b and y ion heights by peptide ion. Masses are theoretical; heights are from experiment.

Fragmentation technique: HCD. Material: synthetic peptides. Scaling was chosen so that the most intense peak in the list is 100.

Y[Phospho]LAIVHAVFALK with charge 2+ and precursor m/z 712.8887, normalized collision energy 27
* 147.113 | 23 y1
* 260.197 | 17 y2
* 331.234 | 15 y3
* 357.121 | 47 b2
* 393.237 | 6 y7^2
* 428.158 | 91 b3
* 442.771 | 7 y8^2
* 474.241 | 2 b8^2
* 478.302 | 18 y4
* 499.313 | 20 y9^2
* 534.832 | 68 y10^2
* 541.242 | 36 b4
* 547.775 | 4 b9^2
* 577.371 | 9 y5
* 583.294 | 9 b10^2
* 591.374 | 13 y11^2
* 640.311 | 15 b5
* 648.408 | 26 y6
* 777.370 | 14 b6
* 785.467 | 78 y7
* 848.407 | 11 b7
* 884.535 | 100 y8
* 947.475 | 22 b8
* 997.619 | 33 y9
* 1068.656 | 23 y10
* 1094.543 | 17 b9
* 1165.581 | 33 b10
* 1278.665 | 25 b11

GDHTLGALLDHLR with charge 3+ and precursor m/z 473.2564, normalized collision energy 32
* 173.056 | 1 b2
* 175.119 | 17 y1
* 213.135 | 24 y3^2
* 270.648 | 14 y4^2
* 288.203 | 17 y2
* 310.115 | 15 b3
* 326.656 | 2 b7^2
* 327.190 | 21 y5^2
* 383.732 | 11 y6^2
* 411.162 | 11 b4
* 419.251 | 3 y7^2
* 425.262 | 79 y3
* 447.761 | 11 y8^2
* 504.303 | 6 y9^2
* 524.246 | 6 b5
* 540.289 | 100 y4
* 554.827 | 5 y10^2
* 581.268 | 12 b6
* 652.305 | 53 b7
* 653.373 | 63 y5
* 765.389 | 18 b8
* 766.457 | 11 y6
* 837.494 | 3 y7
* 894.516 | 14 y8
* 993.500 | 2 b10

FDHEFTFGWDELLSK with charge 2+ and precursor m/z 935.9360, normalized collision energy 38
* 147.113 | 37 y1
* 234.145 | 87 y2
* 347.229 | 36 y3
* 400.162 | 100 b3
* 460.313 | 19 y4
* 529.204 | 57 b4
* 589.356 | 10 y5
* 676.273 | 28 b5
* 704.383 | 11 y6
* 777.320 | 22 b6
* 924.389 | 10 b7
* 947.483 | 10 y8
* 981.410 | 22 b8
* 1282.516 | 12 b10
* 1342.668 | 7 y11
* 1411.559 | 15 b11

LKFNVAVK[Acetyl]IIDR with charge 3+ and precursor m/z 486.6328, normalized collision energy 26
* 175.119 | 14 y1
* 242.186 | 5 b2
* 258.661 | 7 y4^2
* 290.146 | 14 y2
* 301.687 | 3 b5^2
* 337.205 | 7 b6^2
* 343.713 | 28 y5^2
* 386.739 | 3 b7^2
* 393.248 | 19 y6^2
* 403.230 | 58 y3
* 428.766 | 5 y7^2
* 471.792 | 9 b8^2
* 503.298 | 4 b4
* 516.314 | 100 y4
* 602.366 | 19 b5
* 672.904 | 4 y11^2
* 673.403 | 37 b6
* 686.420 | 67 y5
* 772.472 | 24 b7
* 785.488 | 41 y6
* 856.525 | 7 y7
* 942.577 | 15 b8
* 1055.661 | 3 b9

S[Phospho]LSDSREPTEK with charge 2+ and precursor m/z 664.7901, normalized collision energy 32
* 147.113 | 100 y1
* 276.155 | 55 y2
* 281.090 | 13 b2
* 423.719 | 65 y7^2
* 474.256 | 69 y4
* 524.749 | 88 y9^2
* 581.291 | 60 y10^2
* 846.432 | 83 y7
* 855.324 | 27 b7
* 961.458 | 45 y8
* 1048.491 | 68 y9
* 1182.467 | 19 b10

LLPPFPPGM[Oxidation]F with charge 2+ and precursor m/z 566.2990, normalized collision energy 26
* 166.086 | 100 y1
* 227.175 | 24 b2
* 313.122 | 10 y2
* 467.196 | 19 y4
* 564.249 | 93 y5
* 568.349 | 30 b5
* 665.402 | 11 b6
* 711.317 | 9 y6
* 905.423 | 41 y8
* 966.512 | 21 b9

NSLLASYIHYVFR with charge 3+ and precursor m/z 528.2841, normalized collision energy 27
* 175.119 | 3 y1
* 202.082 | 25 b2
* 315.166 | 28 b3
* 322.187 | 4 y2
* 361.193 | 9 y5^2
* 417.735 | 5 y6^2
* 421.256 | 5 y3
* 428.250 | 3 b4
* 499.266 | 8 y7^2
* 542.782 | 36 y8^2
* 578.301 | 92 y9^2
* 584.319 | 16 y4
* 634.843 | 100 y10^2
* 691.385 | 40 y11^2
* 721.378 | 24 y5
* 734.901 | 9 y12^2
* 834.462 | 9 y6
* 997.525 | 3 y7
* 1084.557 | 6 y8
* 1155.595 | 5 y9

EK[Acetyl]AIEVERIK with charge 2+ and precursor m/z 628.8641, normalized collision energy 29
* 147.113 | 9 y1
* 260.197 | 5 y2
* 300.155 | 48 b2
* 371.193 | 34 b3
* 416.298 | 14 y3
* 443.771 | 7 y7^2
* 479.290 | 11 y8^2
* 484.277 | 8 b4
* 499.269 | 5 b8^2
* 545.341 | 21 y4
* 555.811 | 3 b9^2
* 564.343 | 18 y9^2
* 613.319 | 3 b5
* 644.409 | 37 y5
* 773.452 | 85 y6
* 886.536 | 54 y7
* 957.573 | 100 y8
* 997.531 | 4 b8
* 1110.615 | 5 b9

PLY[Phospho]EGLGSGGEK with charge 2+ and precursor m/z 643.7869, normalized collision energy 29
* 147.113 | 12 y1
* 211.144 | 32 b2
* 276.155 | 3 y2
* 333.177 | 6 y3
* 390.198 | 9 y4
* 454.174 | 34 b3
* 477.230 | 11 y5
* 534.252 | 32 y6
* 583.216 | 19 b4
* 595.260 | 24 y11^2
* 640.238 | 8 b5
* 647.336 | 9 y7
* 704.357 | 40 y8
* 753.322 | 10 b6
* 810.343 | 3 b7
* 833.400 | 33 y9
* 954.397 | 3 b9
* 1011.418 | 3 b10
* 1076.430 | 100 y10
* 1140.461 | 7 b11
* 1189.514 | 37 y11